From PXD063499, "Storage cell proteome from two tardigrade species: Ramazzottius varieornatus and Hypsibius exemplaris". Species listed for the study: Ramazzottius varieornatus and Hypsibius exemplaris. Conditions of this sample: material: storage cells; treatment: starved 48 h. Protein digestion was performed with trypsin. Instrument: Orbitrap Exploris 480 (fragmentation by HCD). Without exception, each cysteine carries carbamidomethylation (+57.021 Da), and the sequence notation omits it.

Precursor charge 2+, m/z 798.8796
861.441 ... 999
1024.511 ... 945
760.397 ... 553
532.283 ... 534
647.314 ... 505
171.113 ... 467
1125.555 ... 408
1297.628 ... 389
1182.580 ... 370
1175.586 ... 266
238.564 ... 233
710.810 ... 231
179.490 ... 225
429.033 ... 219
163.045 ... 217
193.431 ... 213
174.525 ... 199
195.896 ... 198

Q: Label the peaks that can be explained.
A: 171.113: b_2, 532.283: y_5, 647.314: y_6, 760.397: y_7, 861.441: y_8, 1024.511: y_9, 1125.555: y_10, 1182.580: y_11

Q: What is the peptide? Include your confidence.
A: GLEDGTYTIDGNSVR
Posterior probability: 99%

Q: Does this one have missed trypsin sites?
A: The peptide contains none.

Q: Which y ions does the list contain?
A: y5, y6, y7, y8, y9, y10 and y11.